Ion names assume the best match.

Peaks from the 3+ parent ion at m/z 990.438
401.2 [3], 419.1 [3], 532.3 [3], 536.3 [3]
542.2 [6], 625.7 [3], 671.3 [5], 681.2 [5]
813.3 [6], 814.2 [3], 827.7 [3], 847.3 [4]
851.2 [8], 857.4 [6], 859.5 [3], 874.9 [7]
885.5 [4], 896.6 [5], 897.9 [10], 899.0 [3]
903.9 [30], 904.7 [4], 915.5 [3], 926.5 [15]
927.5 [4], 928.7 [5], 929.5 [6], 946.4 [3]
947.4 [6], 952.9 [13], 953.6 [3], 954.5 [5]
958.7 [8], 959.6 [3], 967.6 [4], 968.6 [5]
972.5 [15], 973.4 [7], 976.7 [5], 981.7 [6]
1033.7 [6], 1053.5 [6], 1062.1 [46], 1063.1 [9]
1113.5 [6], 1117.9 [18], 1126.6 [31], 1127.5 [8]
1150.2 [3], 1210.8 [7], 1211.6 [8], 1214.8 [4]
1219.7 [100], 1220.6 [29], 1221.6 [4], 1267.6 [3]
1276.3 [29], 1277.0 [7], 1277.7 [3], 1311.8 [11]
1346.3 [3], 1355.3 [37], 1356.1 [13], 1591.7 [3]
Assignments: b4 at 419.1 | b5 at 532.3 | y4 at 542.2 | y5 at 671.3 | y14(2+) at 896.6 | y22-H2O(3+) at 897.9 | y22(3+) at 903.9 | b23-H2O(3+) at 926.5 | y23(3+) at 952.9 | y15(2+) at 976.7 | y16(2+) at 1033.7 | y17(2+) at 1062.1 | y9 at 1113.5 | y18-NH3(2+) or y18-H2O(2+) at 1117.9 | y18(2+) at 1126.6 | b19(2+) at 1150.2 | b20(2+) at 1214.8 | y19(2+) at 1219.7 | y20(2+) at 1276.3 | y21(2+) at 1311.8 | y22(2+) at 1355.3 | b13 at 1591.7
Best candidate: IFSAIWEGNC[+57.0215]HFEQHQGQEEGYFR
Confidence: 99%
Could also be: none in contention
Elemental formula: C133H181N37O40S
Cleavages seen: 14 of 23
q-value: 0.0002
Neutral mass: 2968.292 Da
Cleavage: one end was not made by the enzyme

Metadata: Recorded for this sample: run type: standard; material: synthetic tryptic peptide pool. The spectra come from Orbitrap Fusion ETD, and fragmentation was by CID. Fragment m/z values are accurate only to about 0.5. Origin: chemical peptide synthesis.